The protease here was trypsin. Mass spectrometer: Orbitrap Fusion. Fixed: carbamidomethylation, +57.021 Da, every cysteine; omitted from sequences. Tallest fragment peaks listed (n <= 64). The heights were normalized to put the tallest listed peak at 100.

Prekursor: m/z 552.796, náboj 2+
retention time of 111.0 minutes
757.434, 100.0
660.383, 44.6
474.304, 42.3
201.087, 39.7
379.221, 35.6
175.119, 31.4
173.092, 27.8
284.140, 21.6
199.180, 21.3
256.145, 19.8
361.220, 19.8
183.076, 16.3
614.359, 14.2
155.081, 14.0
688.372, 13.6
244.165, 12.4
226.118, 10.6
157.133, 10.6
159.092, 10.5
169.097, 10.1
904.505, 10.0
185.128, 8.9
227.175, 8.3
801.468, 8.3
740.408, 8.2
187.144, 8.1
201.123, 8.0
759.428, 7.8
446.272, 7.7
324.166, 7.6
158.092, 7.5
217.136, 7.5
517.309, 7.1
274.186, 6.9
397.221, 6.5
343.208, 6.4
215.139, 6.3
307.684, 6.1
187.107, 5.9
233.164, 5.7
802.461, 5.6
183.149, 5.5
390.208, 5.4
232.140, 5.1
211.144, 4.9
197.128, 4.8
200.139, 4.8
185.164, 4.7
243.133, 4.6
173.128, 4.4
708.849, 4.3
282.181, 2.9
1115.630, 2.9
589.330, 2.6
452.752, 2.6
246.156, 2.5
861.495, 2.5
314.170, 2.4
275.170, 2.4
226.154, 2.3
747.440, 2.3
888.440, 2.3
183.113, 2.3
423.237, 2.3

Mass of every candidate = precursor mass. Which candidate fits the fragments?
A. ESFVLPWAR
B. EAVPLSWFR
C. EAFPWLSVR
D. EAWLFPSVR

(C)
Matches (b and y ions) = 2 for A, 4 for B, 10 for C and 6 for D.

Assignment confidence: firm
Ions assigned: 175.119 y1; 274.186 y2; 361.220 y3; 474.304 y4; 660.383 y5; 757.434 y6; 379.221 y6²⁺; 904.505 y7; 452.752 y7²⁺; 201.087 b2; 158.092 y1-NH3; 343.208 y3-H2O; 740.408 y6-NH3; 183.076 b2-H2O; 173.092 a2; 169.097 SV-H2O internal; 173.128 LS-CO internal; 183.113 LS-H2O internal; 187.107 SV internal; 201.123 LS internal; 256.145 PW-CO internal; 284.140 PW internal; 397.221 PWL internal; 159.092 immonium W